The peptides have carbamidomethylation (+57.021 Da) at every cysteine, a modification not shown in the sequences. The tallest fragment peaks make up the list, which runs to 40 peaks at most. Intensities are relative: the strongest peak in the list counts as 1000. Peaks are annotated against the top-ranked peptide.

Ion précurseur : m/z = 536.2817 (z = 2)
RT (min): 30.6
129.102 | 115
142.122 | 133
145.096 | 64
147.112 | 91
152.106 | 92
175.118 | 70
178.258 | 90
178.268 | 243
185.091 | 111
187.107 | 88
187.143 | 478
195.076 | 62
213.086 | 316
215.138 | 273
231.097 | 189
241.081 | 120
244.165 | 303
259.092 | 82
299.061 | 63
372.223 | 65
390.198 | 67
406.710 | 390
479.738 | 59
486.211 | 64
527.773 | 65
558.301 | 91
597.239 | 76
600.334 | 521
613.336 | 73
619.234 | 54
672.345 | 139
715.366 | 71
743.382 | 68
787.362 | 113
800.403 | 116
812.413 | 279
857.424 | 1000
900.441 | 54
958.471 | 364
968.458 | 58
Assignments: 147.112 y(1); 244.165 y(2); 372.223 y(3); 558.301 y(4); 672.345 y(5); 743.382 y(6); 800.403 y(7); 857.424 y(8); 958.471 y(9); 479.738 y(9)^2; 215.138 b(2); 129.102 y(1)-H2O; 187.143 a(2); 527.773 precursor-NH3^2
Sequence: LTGGANWQPK [secure, 99%]
Monoisotopic mass: 1070.5509 Da
Matched intensity: 48%
Bond coverage: 9 of 9
From protein: Clathrin coat assembly protein AP180 (SNAP91, A0A096N6S3)
Precursor neutral mass: 1070.549 Da
Order taken from the database: none

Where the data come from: The sample: organism: Papio (baboon). The enzyme used for digestion was trypsin. Fragmentation was carried out by HCD, with Orbitrap Fusion Lumos as the instrument.